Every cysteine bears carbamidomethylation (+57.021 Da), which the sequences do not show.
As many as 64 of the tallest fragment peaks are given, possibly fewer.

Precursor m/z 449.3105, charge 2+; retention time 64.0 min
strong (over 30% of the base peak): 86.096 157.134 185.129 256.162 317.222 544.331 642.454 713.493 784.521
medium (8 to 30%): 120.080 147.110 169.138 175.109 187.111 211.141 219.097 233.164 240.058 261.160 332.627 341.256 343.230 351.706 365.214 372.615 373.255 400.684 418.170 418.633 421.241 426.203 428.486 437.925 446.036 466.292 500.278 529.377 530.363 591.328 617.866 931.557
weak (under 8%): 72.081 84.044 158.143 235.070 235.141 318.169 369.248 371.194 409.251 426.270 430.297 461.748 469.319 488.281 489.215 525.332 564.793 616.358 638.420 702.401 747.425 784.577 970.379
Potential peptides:
#1 LAAIVLGIK - 0.99
Modifications: none | Elemental formula: C43H80N10O10 | Theoretical neutral mass: 896.6059 Da | Precursor mass error: +0.6 ppm | Share of listed intensity explained: 48% | Bonds covered: 8 of 8 | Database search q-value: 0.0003 | From protein: Galactokinase (L484_004573, W9SUH5) | Precursor neutral mass: 896.606 Da | Order taken from the database: none
Annotation:
- imm V, 72.08
- imm L/I, 86.10
- y1, 147.11
- a2, 157.13
- b2, 185.13
- b3, 256.16
- y3, 317.22
- a4, 341.26
- b4, 369.25
- y4, 430.30
- y5, 529.38
- b7, 638.42
- y6, 642.45
- y7, 713.49
- y8, 784.52

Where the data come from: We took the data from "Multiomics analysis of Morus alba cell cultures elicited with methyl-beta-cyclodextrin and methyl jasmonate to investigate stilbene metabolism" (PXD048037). This sample is of Morus alba origin. Conditions of this sample: material: suspension culture cells; extract: total protein, phenol extraction, tryptic digest; time: 24 h. Digestion enzyme: trypsin. The mass spectrometer used was 6550 iFunnel Q-TOF LC/MS, with CID as the fragmentation method.